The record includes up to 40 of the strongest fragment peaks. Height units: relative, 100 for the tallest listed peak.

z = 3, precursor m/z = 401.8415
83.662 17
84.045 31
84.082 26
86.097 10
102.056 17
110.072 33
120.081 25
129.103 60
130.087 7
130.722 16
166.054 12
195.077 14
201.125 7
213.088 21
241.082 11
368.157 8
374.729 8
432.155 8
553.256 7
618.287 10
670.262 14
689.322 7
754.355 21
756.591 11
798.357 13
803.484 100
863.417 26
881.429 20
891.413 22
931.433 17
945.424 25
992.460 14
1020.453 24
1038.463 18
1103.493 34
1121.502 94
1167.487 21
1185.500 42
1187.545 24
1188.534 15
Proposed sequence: EEFKTHHEM(+15.99)
How sure: near certain, 99%
Lower-ranked matches: none in contention
PTMs: oxidation on M9
Calculated monoisotopic mass: 1202.5026 Da
Share of listed intensity explained: 36%
Cleavages seen: 5 of 8
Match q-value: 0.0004
Ion assignments: 84.045 E-H2O immonium | 84.082 K-NH3 immonium | 102.056 a(1) | 110.072 H immonium | 120.081 F immonium | 166.054 y(1) | 241.082 b(2)-H2O | 368.157 y(3)-CH4SO | 432.155 y(3) | 670.262 y(5) | 754.355 b(6)-H2O | 798.357 y(6) | 881.429 y(7)-CH4SO | 891.413 b(7)-H2O | 945.424 y(7) | 1020.453 b(8)-H2O | 1038.463 b(8)

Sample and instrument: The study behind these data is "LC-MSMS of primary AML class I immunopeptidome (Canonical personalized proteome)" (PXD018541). The sample was sourced from Homo sapiens. The sample: material: xenograft tumor from NSG mouse; clinical group: acute myeloid leukemia; extract: MHC class I peptides. The peptides were measured without protease digestion. Instrument = Q Exactive HF.